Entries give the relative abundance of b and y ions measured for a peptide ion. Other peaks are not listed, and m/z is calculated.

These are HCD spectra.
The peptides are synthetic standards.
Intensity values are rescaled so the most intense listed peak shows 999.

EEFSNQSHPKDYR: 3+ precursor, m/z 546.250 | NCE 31
175.1190|78 "y1";259.0925|250 "b2";338.1823|820 "y2";339.6821|122 "y5^2+";408.2116|83 "y6^2+";451.7276|135 "y7^2+";515.7569|191 "y8^2+";572.7783|395 "y9^2+";616.2944|999 "y10^2+";678.3569|289 "y5";
689.8286|718 "y11^2+";754.3499|70 "y12^2+";815.4158|57 "y6";902.4479|44 "y7"

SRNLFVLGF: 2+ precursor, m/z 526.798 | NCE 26
166.0863|494 "y1";223.1077|879 "y2";336.1918|230 "y3";359.2057|69 "b6^2+";415.7478|35 "b7^2+";444.2585|75 "b8^2+";471.2674|90 "b4";582.3286|61 "y5";618.3358|204 "b5";717.4042|898 "b6";
830.4883|999 "b7";887.5098|460 "b8"

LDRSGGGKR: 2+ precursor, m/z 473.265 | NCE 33
175.1190|999 "y1";229.1183|35 "b2";303.2139|54 "y2";359.2094|897 "y7^2+";385.2194|82 "b3";416.7228|47 "y8^2+";417.2568|131 "y4";474.2783|108 "y5";561.3104|244 "y6";771.4108|455 "b8"

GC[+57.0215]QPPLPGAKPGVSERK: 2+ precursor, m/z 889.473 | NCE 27
218.0594|81 "b2";346.1180|89 "b3";443.1707|28 "b4";519.2885|25 "y4";563.3224|39 "y11^2+";653.3076|100 "b6";716.9172|999 "y14^2+";772.4312|351 "y7";780.9465|44 "y15^2+";816.4197|30 "b16^2+";
878.4189|53 "b9";900.5261|39 "y8";1028.5847|31 "y10";1125.6375|526 "y11";1335.7743|158 "y13";1432.8270|244 "y14"